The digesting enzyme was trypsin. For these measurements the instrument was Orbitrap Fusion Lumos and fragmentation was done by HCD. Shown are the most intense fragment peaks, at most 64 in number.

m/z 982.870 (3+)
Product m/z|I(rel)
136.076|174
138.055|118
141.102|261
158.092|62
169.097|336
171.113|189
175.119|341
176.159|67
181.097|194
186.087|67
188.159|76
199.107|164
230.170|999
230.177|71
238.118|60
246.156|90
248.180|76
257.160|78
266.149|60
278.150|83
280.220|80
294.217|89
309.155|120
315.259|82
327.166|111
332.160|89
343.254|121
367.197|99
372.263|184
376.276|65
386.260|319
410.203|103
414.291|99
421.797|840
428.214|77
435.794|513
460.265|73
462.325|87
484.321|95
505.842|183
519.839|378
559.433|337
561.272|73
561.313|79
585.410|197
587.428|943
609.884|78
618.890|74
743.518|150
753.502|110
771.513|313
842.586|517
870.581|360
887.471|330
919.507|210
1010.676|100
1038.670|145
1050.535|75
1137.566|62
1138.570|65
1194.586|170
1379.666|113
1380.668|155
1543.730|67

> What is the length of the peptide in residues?
Length: 23 residues.

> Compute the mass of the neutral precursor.
2945.588 Da, found by subtracting 1.00728 from the m/z and multiplying the difference by 3.

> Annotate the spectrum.
230.170 -> whole tag; 587.428 -> b1; 842.586 -> a4; 435.794 -> b4 2+; 519.839 -> b6 2+; 870.581 -> b4; 175.119 -> y1; 559.433 -> a1; 169.097 -> int(PA); 887.471 -> y7; 386.260 -> b3 2+; 771.513 -> b3; 141.102 -> int(PA-CO); 181.097 -> int(PT-H2O); 171.113 -> int(PT-CO); 136.076 -> immonium Y; 1194.586 -> y10; 199.107 -> int(PT); 1380.668 -> y12 isotope; 743.518 -> a3; 1038.670 -> b6; 309.155 -> int(PTQ-H2O); 1379.666 -> y12; 327.166 -> int(PTQ); 753.502 -> b3-H2O; 1010.676 -> a6; 367.197 -> int(PAPT); 484.321 -> b5 2+; 294.217 -> b1 2+; 332.160 -> int(PAY); 561.313 -> y4; 609.884 -> b8-H2O 2+; 257.160 -> y2-NH3; 428.214 -> int(PTQT); 1050.535 -> y8; 618.890 -> b8 2+; 460.265 -> y3; 186.087 -> int(GQ); 1138.570 -> y9 isotope; 158.092 -> y1-NH3; 1137.566 -> y9; 266.149 -> int(PAP)

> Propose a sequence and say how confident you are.
[TMT6plex]-K[TMT6plex]PSVPAPTPAYGQGSYPTQTWVR (prob. 99%)

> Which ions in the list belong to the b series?
b1, b3, b4, b5, b6 and b8.

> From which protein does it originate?
Tensin 3 (TNS3, A0A8D1MMD2), residues 569 to 591; number of other genes with the same peptide: 12.